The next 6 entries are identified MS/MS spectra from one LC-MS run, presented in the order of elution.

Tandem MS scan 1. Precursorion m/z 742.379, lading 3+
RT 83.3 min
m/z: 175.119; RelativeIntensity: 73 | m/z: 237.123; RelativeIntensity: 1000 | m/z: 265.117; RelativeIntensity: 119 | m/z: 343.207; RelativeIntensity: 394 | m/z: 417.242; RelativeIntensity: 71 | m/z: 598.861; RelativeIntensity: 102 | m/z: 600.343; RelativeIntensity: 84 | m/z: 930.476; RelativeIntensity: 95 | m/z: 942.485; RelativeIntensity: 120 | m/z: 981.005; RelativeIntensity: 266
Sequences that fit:
1. TYTNGFTEDERLVVGSAPLR - highly likely
Molecular formula: C97H153N27O33; Calculated monoisotopic mass: 2224.1124 Da; Matched intensity: 75%; Bond coverage: 5 of 19; Stretches of unproven order: T1-Y2, N4-D9, E10-V14, G15-L19
Interpreted peaks:
ion	m/z
y1	175.119
y6	600.343
y11++	598.861
y17++	930.476
y18++	981.005
b2	265.117
a2	237.123

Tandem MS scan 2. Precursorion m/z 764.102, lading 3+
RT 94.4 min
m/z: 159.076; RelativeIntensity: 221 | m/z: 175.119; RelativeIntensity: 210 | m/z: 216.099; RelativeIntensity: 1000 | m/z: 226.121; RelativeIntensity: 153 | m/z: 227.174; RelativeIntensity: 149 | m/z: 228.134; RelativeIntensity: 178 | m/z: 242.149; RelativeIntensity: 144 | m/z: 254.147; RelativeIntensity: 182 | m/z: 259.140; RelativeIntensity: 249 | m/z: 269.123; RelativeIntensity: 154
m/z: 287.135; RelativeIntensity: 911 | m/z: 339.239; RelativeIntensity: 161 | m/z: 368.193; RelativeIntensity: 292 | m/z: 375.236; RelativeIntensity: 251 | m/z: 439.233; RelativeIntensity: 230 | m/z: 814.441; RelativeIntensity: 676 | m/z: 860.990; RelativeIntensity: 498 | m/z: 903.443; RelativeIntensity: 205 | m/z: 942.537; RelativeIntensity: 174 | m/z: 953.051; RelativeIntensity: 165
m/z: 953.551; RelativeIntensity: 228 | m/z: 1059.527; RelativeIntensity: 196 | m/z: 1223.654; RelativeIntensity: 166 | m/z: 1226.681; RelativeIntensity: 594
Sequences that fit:
1. SAGAVAIGPVLQGLNKPINDLSR - highly likely
Molecular formula: C100H172N30O31; Calculated monoisotopic mass: 2289.2805 Da; Matched intensity: 86%; Bond coverage: 10 of 22; Stretches of unproven order: S1-A2, A6-I7, G8-Q12, G13-N15, P17-D20, L21-S22
Interpreted peaks:
ion	m/z
y1	175.119
y3	375.236
y7	814.441
y8	942.537
y11	1226.681
y16++	860.990
y18++	953.051
b2	159.076
b3	216.099
b4	287.135
b4-H2O	269.123
b5-H2O	368.193
b6-H2O	439.233
a4	259.140
int(LN)	228.134
int(LQ)	242.149
int(KPI)	339.239
y18++ isotope	953.551

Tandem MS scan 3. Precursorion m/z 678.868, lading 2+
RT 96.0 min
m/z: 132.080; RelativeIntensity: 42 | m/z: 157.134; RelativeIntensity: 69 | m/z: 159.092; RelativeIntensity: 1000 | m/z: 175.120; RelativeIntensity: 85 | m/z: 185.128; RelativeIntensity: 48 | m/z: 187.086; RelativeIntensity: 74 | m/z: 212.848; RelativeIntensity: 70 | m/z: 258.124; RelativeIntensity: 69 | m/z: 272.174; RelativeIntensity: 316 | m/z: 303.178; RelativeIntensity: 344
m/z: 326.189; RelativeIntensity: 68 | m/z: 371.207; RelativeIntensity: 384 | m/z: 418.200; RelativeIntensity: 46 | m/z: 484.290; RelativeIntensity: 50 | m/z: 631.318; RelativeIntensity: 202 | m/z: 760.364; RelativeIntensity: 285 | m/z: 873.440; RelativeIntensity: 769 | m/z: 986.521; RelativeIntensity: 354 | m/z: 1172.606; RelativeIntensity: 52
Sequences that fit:
1. IAWILENVDGAR - almost certain
Molecular formula: C61H97N17O18; Calculated monoisotopic mass: 1355.7197 Da; Matched intensity: 87%; Bond coverage: 8 of 11; Source protein: Glycerol kinase GlpK (glpK, A0ACD4B1M4); Location: 140-151; Stretches of unproven order: I1-A2, N7-V8, G10-A11
Interpreted peaks:
ion	m/z
y1	175.120
y3	303.178
y4	418.200
y6	631.318
y7	760.364
y8	873.440
y9	986.521
y10	1172.606
b2	185.128
b3	371.207
b4	484.290
a2	157.134
int(AW)	258.124
immonium W	159.092

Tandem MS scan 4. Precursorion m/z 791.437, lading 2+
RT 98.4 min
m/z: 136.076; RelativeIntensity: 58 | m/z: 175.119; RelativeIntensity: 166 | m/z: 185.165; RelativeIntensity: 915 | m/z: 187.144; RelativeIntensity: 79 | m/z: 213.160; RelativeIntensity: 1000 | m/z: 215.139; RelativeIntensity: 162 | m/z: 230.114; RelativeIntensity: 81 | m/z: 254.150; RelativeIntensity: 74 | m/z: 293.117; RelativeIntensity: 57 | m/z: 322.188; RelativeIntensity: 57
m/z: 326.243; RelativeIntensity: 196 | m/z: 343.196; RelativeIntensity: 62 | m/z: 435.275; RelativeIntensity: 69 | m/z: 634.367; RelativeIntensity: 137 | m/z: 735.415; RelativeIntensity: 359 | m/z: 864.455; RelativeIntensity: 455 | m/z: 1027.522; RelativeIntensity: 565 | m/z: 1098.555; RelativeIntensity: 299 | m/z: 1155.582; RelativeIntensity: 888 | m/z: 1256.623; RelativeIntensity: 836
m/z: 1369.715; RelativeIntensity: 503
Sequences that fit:
1. VILTGAYETAQLFR - almost certain
Molecular formula: C73H116N18O21; Calculated monoisotopic mass: 1580.8562 Da; Matched intensity: 98%; Bond coverage: 11 of 13; Stretches of unproven order: V1-I2, A10-Q11
Interpreted peaks:
ion	m/z
y1	175.119
y2	322.188
y3	435.275
y5	634.367
y6	735.415
y7	864.455
y8	1027.522
y9	1098.555
y10	1155.582
y11	1256.623
y12	1369.715
b2	213.160
b3	326.243
a2	185.165
int(LT-CO)	187.144
int(LT)	215.139
int(TGA)	230.114
int(LTGA)	343.196
immonium Y	136.076

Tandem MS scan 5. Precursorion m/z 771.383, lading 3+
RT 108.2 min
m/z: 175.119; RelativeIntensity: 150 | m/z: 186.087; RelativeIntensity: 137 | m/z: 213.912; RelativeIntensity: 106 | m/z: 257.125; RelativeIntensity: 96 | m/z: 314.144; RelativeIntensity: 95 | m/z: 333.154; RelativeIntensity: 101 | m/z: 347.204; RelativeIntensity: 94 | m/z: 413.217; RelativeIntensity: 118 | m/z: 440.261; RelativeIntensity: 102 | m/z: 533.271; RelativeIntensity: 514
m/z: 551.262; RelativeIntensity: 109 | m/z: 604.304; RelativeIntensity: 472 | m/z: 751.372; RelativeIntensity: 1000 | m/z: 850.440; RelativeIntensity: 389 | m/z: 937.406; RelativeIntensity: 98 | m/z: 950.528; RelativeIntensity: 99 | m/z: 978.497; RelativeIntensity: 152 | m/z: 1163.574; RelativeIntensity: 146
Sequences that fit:
1. FAFNAVDDGLVGQQVFAGEATR - highly likely
Molecular formula: C103H154N28O33; Calculated monoisotopic mass: 2311.1233 Da; Matched intensity: 92%; Bond coverage: 10 of 21; Stretches of unproven order: F1-A5, V6-G9, L10-V11, G12-Q13, G18-E19, A20-T21
Interpreted peaks:
ion	m/z
y1	175.119
y3	347.204
y5	533.271
y6	604.304
y7	751.372
y8	850.440
y9	978.497
y11	1163.574
b5	551.262
b9	937.406
int(NA)	186.087
int(QQ)	257.125
int(GQQ)	314.144
int(AFN)	333.154
int(VGQQ)	413.217

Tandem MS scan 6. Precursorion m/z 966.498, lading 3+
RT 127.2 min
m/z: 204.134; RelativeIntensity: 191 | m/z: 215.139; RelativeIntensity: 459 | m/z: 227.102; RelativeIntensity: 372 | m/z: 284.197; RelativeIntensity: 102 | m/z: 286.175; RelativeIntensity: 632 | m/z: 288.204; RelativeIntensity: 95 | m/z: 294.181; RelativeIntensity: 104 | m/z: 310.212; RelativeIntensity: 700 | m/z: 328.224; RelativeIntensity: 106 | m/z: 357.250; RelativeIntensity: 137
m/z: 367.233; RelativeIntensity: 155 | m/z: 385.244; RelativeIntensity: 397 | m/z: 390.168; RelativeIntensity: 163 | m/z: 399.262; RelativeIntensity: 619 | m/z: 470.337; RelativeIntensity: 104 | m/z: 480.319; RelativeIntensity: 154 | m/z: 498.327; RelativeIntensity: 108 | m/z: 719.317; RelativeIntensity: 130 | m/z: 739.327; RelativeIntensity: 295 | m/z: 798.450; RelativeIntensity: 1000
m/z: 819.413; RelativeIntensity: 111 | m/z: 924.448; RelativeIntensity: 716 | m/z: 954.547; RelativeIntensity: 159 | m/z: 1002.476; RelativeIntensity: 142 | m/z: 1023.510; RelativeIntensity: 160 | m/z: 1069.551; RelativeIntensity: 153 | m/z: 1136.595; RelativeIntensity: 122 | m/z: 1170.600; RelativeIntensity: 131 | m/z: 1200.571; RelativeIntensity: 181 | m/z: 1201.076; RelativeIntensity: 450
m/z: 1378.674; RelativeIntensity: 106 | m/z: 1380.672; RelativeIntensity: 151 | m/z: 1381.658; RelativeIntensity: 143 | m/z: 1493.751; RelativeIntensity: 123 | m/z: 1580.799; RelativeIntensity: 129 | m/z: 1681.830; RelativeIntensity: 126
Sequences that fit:
1. LTLAVPEYSELTSIEDLVGKGSEFDGK - almost certain
Molecular formula: C129H205N29O46; Calculated monoisotopic mass: 2896.4594 Da; Matched intensity: 72%; Bond coverage: 13 of 26; Stretches of unproven order: L1-T2, P6-L11, E15-D16, G19-K20, G21-D25, G26-K27
Interpreted peaks:
ion	m/z
y2	204.134
y7	739.327
y9	924.448
y10	1023.510
y11	1136.595
y13	1380.672
y14	1493.751
y15	1580.799
y16	1681.830
y22++	1200.571
b2	215.139
b3	328.224
b4	399.262
b5	498.327
b3-H2O	310.212
b5-H2O	480.319
a5	470.337
int(PE)	227.102
int(LAV)	284.197
int(TLA)	286.175
int(TLAV)	385.244
int(PEY)	390.168
y22++ isotope	1201.076

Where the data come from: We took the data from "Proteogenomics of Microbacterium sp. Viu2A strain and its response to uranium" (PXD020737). Organism: Microbacterium sp. The sample was digested using trypsin. The peptides were measured on Q Exactive HF.